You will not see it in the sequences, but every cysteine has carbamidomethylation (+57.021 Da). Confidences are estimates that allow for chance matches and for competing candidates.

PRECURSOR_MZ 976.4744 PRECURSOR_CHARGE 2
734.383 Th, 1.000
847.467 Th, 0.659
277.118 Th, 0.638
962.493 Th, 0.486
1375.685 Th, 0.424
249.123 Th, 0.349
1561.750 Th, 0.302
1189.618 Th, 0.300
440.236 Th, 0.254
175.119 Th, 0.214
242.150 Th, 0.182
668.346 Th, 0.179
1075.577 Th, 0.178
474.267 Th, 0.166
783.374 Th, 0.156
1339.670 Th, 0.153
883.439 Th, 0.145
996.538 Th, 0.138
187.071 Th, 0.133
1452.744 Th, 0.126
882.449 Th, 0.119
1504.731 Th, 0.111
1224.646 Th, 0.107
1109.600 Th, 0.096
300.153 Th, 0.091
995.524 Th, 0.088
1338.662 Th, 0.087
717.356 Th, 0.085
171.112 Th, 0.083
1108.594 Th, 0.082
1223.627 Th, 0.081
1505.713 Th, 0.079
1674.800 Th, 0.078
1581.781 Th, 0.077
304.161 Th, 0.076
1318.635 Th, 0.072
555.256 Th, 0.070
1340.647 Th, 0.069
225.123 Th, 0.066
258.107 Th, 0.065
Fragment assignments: 175.119 [y1]; 225.123 [b2-18]; 440.236 [y3]; 555.256 [y4]; 668.346 [y5]; 783.374 [y6]; 882.449 [y7]; 995.524 [y8]; 1108.594 [y9]; 1109.600 [y9 isotope]; 1223.627 [y10]; 1338.662 [y11]
Possible sequences:
#1 LEEELDDLLVDLDHQR (prob. 90%)
Monoisotopic mass: 1950.9535 Da
Precursor mass error: -9.8 ppm
Matched intensity: 19%
Bonds covered: 10 of 15
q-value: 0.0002
Protein: Isoform 2 of Myosin-9 (MYH9, P35579-2)
Protein positions: 840-855
Precursor neutral mass: 1950.934 Da
Residues whose order the peaks leave open: L1-L5, H14-Q15

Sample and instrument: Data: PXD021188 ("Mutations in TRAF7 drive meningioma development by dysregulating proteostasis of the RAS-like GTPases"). This one is from Homo sapiens. Sample details: material: primary meningeal cells; extract: tryptic digest, total proteome. Proteins were proteolysed with trypsin. The data come from Q Exactive HF.